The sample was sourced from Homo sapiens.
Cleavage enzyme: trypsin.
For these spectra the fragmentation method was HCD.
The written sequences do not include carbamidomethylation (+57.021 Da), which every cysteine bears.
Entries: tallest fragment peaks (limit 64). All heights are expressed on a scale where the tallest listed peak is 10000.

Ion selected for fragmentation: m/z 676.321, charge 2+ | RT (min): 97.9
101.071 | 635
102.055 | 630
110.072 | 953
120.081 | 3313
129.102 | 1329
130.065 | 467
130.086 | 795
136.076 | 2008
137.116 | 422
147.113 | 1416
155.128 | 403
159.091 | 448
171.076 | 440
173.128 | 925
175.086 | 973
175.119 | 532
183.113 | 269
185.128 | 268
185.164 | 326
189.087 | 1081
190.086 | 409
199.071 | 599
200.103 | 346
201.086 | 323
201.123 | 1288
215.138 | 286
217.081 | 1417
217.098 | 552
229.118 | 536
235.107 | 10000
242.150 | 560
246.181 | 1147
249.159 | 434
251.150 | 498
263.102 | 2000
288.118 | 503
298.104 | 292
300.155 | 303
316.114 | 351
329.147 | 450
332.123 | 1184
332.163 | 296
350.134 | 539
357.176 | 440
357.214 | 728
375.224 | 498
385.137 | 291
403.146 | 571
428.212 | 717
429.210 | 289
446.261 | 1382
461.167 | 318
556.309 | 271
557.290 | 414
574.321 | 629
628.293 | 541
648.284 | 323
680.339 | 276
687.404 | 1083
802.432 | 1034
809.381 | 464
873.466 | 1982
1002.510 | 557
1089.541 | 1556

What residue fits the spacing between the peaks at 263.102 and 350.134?
The difference is 87.032, which corresponds to serine (S), residue mass 87.032.

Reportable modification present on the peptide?
Modifications to report: none.

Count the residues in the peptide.
12 residues long.

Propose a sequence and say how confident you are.
DFSEADLQAEVK, probability 99%

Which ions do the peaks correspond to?
101.071 = imm Q | 102.055 = imm E | 120.081 = imm F | 129.102 = y1-H2O | 130.086 = y1-NH3 | 147.113 = y1 | 189.087 = int SE-CO | 199.071 = int SE-H2O | 200.103 = int QA | 201.086 = int EA | 201.123 = int DL-CO | 217.081 = int SE | 229.118 = int DL | 235.107 = a2 | 242.150 = int LQ | 246.181 = y2 | 263.102 = b2 | 288.118 = int SEA | 298.104 = int EAD-H2O | 300.155 = int ADL | 316.114 = int EAD | 329.147 = int QAE | 332.123 = b3-H2O | 350.134 = b3 | 357.176 = int DLQ | 357.214 = y3-H2O | 375.224 = y3 | 403.146 = int SEAD | 428.212 = int ADLQ | 446.261 = y4 | 461.167 = b4-H2O | 556.309 = y5-H2O | 557.290 = y5-NH3 | 574.321 = y5 | 687.404 = y6 | 802.432 = y7 | 873.466 = y8 | 1002.510 = y9 | 1089.541 = y10

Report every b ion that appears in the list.
b2 and b3.

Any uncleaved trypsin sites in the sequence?
No.